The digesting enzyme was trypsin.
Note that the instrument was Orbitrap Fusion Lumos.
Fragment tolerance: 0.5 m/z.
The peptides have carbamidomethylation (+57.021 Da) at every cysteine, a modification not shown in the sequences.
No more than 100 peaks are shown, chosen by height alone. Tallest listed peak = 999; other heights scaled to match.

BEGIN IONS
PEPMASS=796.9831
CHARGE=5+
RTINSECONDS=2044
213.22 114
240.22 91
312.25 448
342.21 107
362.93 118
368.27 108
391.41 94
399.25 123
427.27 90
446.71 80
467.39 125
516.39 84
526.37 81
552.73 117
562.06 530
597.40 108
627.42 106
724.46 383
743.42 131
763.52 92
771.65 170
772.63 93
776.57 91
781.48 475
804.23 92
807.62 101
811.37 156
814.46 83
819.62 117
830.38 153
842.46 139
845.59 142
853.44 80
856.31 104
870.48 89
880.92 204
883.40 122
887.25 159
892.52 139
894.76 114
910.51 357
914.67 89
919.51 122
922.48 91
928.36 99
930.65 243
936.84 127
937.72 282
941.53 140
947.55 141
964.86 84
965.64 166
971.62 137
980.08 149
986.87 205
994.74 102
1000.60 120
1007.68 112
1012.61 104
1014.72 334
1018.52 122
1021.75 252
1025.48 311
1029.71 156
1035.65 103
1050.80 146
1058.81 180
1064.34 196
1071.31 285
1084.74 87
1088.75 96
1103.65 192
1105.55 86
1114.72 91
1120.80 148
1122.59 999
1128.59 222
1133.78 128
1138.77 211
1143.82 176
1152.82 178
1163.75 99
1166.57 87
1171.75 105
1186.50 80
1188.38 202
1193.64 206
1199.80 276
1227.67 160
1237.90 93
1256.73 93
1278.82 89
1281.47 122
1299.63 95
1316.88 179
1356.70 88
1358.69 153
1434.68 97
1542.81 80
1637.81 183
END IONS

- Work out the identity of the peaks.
  312.25 y2; 362.93 y6++; 368.27 b5-H2O; 391.41 y7++; 427.27 y3; 526.37 y4; 562.06 y10++; 597.40 y11++; 627.42 y5; 724.46 y6; 781.48 y7; 807.62 b17++; 819.62 y15++; 892.52 y8-H2O; 910.51 y8; 1025.48 y9; 1105.55 y10-NH3; 1122.59 y10; 1163.75 b23-H2O++; 1193.64 y11; 1227.67 b13; 1256.73 b25++; 1278.82 y23++; 1356.70 y12; 1637.81 y15

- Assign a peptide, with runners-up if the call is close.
  AGVGTVVFASSNHVVGMYETEHAPALYAPDEGPTVDHR, 0.99

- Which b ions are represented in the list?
  b13, b17 and b25.

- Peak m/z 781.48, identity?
  It is y7 at m/z 781.48: the last 7 residues (GPTVDHR), charge 1+.

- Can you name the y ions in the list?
  y2, y3, y4, y5, y6, y7, y8, y9, y10, y11, y12, y15 and y23.

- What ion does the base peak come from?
  The peak at m/z 1122.59 is assigned to y10, which represents the last 10 residues (PDEGPTVDHR), charge 1+.